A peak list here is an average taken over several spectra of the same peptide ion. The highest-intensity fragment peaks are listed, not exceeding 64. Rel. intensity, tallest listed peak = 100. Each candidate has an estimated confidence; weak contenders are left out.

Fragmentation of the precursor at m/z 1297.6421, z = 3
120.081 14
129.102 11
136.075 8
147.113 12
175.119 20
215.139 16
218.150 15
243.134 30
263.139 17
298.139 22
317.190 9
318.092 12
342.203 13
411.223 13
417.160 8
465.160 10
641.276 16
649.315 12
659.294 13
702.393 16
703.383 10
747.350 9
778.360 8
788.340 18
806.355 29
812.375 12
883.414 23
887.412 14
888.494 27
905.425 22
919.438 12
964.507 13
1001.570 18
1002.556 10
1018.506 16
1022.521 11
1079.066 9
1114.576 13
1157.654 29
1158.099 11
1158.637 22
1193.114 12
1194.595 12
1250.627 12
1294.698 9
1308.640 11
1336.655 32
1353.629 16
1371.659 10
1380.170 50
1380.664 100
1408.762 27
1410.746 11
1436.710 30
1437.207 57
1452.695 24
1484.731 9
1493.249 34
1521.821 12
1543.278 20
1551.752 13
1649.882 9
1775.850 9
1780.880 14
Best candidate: ELVSDDFVLLSGDDASALDFMQ(+0.98)LGGHGVISVTANVAAR
Conf.: 0.99
Competing matches: -
Formula: C169H268N44O59S
Monoisotopic mass: 3889.9044 Da
Bonds covered: 19 of 37
Source protein: 4-hydroxy-tetrahydrodipicolinate synthase (dapA, P0A6L2)
Position in protein: 175-212
Marked peaks:
120.081 14 F immonium
129.102 11 ?
136.075 8 ?
147.113 12 ?
175.119 20 y(1)
215.139 16 a(2)
218.150 15 ?
243.134 30 b(2)
263.139 17 ?
298.139 22 ?
317.190 9 y(3)
318.092 12 int. SDD
342.203 13 b(3)
411.223 13 b(4)-18
417.160 8 int. VSDD
465.160 10 int. SDDF
641.276 16 b(6)-18
649.315 12 ?
659.294 13 b(6)
702.393 16 y(7)
703.383 10 ?
747.350 9 ?
778.360 8 a(7)
788.340 18 b(7)-18
806.355 29 b(7)
812.375 12 ?
883.414 23 ?
887.412 14 b(8)-18
888.494 27 y(9)
905.425 22 b(8)
919.438 12 ?
964.507 13 ?
1001.570 18 y(10)
1002.556 10 ?
1018.506 16 b(9)
1022.521 11 y(20)^2
1079.066 9 y(21)^2
1114.576 13 y(22)^2
1157.654 29 y(12)
1158.099 11 y(23)^2
1158.637 22 ?
1193.114 12 ?
1194.595 12 ?
1250.627 12 ?
1294.698 9 ?
1308.640 11 y(26)^2
1336.655 32 ?
1353.629 16 ?
1371.659 10 y(28)-18^2
1380.170 50 ?
1380.664 100 y(28)^2
1408.762 27 y(15)
1410.746 11 ?
1436.710 30 ?
1437.207 57 y(29)^2
1452.695 24 ?
1484.731 9 y(30)-18^2
1493.249 34 ?
1521.821 12 ?
1543.278 20 y(31)^2
1551.752 13 ?
1649.882 9 ?
1775.850 9 ?
1780.880 14 ?

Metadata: The biological material was derived from Escherichia coli. Fragmentation was done with HCD.